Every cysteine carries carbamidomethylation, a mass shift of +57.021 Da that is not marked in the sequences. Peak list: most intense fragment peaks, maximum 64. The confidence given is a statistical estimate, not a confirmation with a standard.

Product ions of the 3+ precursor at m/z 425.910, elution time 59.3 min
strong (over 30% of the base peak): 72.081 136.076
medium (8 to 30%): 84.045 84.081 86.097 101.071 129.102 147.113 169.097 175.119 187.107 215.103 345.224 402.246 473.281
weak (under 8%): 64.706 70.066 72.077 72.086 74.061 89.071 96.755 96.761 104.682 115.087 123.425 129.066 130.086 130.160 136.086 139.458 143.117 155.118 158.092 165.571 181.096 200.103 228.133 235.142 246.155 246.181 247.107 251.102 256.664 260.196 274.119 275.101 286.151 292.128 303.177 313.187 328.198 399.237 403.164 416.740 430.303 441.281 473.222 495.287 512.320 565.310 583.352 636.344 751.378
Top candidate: KAQLAAQYVQR
Est. probability: 0.99
Modified residues: none
Chemical formula: C56H94N18O16
Explained intensity: 64%
Protein match: Polyadenylate-binding protein (TRIADDRAFT_27786, B3S125)
Residues: 385-395
Precursor neutral mass: 1274.708 Da
Order not shown by the fragments: K1-Q3
Marked peaks: imm(V) (72.08), imm(Q-NH3) (84.05), imm(K-NH3) (84.08), imm(L/I) (86.10), imm(Q) (101.07), imm(Y) (136.08), y1-NH3 (158.09), y1 (175.12), int. AQ (200.10), int. VQ (228.13), b5++ (256.66), y2-NH3 (286.15), int. QY (292.13), y2 (303.18), int. AQL (313.19), b3 (328.20), y3 (402.25), b4 (441.28), b5-NH3 (495.29), b5 (512.32), y4 (565.31), b6 (583.35)
Likely interfering peptide: VDYQVAR/2 at m/z 425.72, with b2 (215.10), y2 (246.16), y3 (345.22), y4 (473.28), y5 (636.34), y6 (751.38)

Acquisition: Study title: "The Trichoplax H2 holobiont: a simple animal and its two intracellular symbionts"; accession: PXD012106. Organism of origin: Trichoplax sp. H2. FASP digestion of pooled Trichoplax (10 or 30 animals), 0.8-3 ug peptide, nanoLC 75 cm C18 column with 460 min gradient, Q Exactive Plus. The sample: material: whole animals. Protein digestion was performed with trypsin. The experiment used HCD for fragmentation.